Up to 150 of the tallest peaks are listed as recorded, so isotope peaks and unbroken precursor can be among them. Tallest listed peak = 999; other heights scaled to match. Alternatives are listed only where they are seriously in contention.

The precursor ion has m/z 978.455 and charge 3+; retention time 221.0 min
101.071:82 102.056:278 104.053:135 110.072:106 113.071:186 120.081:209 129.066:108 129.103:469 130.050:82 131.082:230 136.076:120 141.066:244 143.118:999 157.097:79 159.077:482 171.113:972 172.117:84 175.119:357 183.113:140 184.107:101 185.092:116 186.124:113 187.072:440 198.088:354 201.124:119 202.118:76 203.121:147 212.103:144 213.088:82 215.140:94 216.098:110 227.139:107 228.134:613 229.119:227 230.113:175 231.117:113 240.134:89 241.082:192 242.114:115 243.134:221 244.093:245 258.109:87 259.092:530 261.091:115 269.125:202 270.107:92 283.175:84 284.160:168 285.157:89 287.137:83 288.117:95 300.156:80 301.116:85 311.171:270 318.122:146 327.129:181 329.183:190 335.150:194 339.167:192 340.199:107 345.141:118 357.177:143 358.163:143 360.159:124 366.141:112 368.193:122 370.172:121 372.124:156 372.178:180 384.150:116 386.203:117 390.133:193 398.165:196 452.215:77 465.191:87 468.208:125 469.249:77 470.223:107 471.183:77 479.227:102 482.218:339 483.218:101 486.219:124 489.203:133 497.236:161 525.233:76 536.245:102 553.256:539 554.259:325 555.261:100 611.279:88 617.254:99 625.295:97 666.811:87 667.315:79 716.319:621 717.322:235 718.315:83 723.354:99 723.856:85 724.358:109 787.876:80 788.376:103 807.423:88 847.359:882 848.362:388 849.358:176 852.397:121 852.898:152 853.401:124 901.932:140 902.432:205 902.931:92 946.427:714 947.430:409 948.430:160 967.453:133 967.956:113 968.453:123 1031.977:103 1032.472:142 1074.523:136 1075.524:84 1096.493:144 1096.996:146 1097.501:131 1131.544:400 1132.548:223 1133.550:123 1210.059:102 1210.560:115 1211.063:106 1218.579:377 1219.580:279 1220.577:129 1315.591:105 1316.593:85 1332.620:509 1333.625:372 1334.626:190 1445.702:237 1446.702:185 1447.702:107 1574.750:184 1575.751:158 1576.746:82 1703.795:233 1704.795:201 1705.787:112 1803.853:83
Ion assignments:
y1 175.119
y2 335.150
y3 482.218
y4 553.256
y5 716.319
y6 847.359
y7 946.427
y8 1074.523
y9 1131.544
y10 1218.579
y11 1332.620
y11^2 666.811
y12 1445.702
y12^2 723.354
y13 1574.750
y13^2 787.876
y14 1703.795
y14^2 852.397
y15^2 901.932
y16^2 967.453
y17^2 1031.977
y18^2 1096.493
y21^2 1210.059
b2 171.113
b3 228.134
b4 329.183
b5 386.203
y2-NH3 318.122
y3-NH3 465.191
y11-NH3 1315.591
b4-H2O 311.171
b5-H2O 368.193
b6-H2O 497.236
b8-H2O 611.279
b9-H2O 724.358
a2 143.118
int AG-CO 101.071
int AG 129.066
int GT-CO 131.082
int GT-H2O 141.066
int GT 159.077
int GK 186.124
int GE 187.072
int GTG-H2O 198.088
int VE-CO 201.124
int MV-CO 203.121
int AGT-H2O 212.103
int LE-CO 215.140
int GTG 216.098
int VE 229.119
int AGT 230.113
int MV 231.117
int EE-H2O 241.082
int LE 243.134
int GEG 244.093
int EE 259.092
int EM 261.091
int TGE-H2O 270.107
int AGTG 287.137
int TGE 288.117
int GLE 300.156
int GEGG 301.116
int ELN-H2O 339.167
int GTGE 345.141
int ELN 357.177
int VEE 358.163
int EMV 360.159
int EEM-H2O 372.124
int LEE 372.178
int EEM 390.133
int EELN 486.219
int EEMV 489.203
Imm-E 102.056
Imm-M 104.053
Imm-F 120.081
Imm-Y 136.076
b2 M+1 172.117
y3 M+1 483.218
y4 M+1 554.259
y4 M+2 555.261
y11^2 M+1 667.315
y5 M+1 717.322
y12^2 M+1 723.856
y13^2 M+1 788.376
y6 M+1 848.362
y6 M+2 849.358
y14^2 M+1 852.898
y14^2 M+2 853.401
y15^2 M+1 902.432
y15^2 M+2 902.931
y7 M+1 947.430
y7 M+2 948.430
y16^2 M+1 967.956
y16^2 M+2 968.453
y17^2 M+1 1032.472
y8 M+1 1075.524
y18^2 M+1 1096.996
y18^2 M+2 1097.501
y9 M+1 1132.548
y9 M+2 1133.550
y21^2 M+1 1210.560
y21^2 M+2 1211.063
y10 M+1 1219.580
y10 M+2 1220.577
y11-NH3 M+1 1316.593
y11 M+1 1333.625
y11 M+2 1334.626
y12 M+1 1446.702
y12 M+2 1447.702
y13 M+1 1575.751
y13 M+2 1576.746
y14 M+1 1704.795
y14 M+2 1705.787
Matches:
* VAGTGEGGLEEMVEELNSGKVMYAFC[Carbamidomethyl]R (confidence 0.99)
Modifications: carbamidomethylation on C26; Elemental formula: C124H197N33O43S3; Calculated mass: 2932.3405 Da; Matched intensity: 84%; Bond coverage: 23 of 26; Protein's organism: Homo sapiens

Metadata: Species: Homo sapiens. The digest was prepared with trypsin. How were the ions fragmented? By HCD.